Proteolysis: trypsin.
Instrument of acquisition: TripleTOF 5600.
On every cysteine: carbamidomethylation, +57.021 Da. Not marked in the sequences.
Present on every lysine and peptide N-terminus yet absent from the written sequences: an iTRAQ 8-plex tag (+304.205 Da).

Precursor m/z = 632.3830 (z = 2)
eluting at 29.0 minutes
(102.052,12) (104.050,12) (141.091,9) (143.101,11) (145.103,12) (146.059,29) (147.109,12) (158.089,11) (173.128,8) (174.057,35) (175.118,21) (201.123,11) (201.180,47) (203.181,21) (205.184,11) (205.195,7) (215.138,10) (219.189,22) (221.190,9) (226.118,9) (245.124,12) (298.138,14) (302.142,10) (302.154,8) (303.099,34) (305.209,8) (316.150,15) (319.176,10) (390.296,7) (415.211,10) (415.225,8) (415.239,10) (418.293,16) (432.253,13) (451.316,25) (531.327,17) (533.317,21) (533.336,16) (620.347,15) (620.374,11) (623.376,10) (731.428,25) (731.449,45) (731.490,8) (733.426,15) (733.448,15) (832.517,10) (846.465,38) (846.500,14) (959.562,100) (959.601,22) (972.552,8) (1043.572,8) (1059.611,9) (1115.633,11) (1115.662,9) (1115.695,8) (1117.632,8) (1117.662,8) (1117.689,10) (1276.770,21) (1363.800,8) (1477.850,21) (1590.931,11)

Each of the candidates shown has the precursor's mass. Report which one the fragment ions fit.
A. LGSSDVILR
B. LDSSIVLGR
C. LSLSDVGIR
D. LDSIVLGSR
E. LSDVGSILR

Choice D, LDSIVLGSR.

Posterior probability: 99%
Peak annotations: y1 (175.12); y3 (319.18); y4 (432.25); y5 (531.33); y7 (731.45); y8 (846.47); b1 (418.29); b2 (533.32); b3 (620.35); b4 (733.45); b5 (832.52); y1-NH3 (158.09); y2-NH3 (245.12); y3-NH3 (302.14); y4-NH3 (415.23); a1 (390.30); parent-H2O²⁺ (623.38); DSI-H2O internal (298.14); DSI internal (316.15); whole tag (305.21)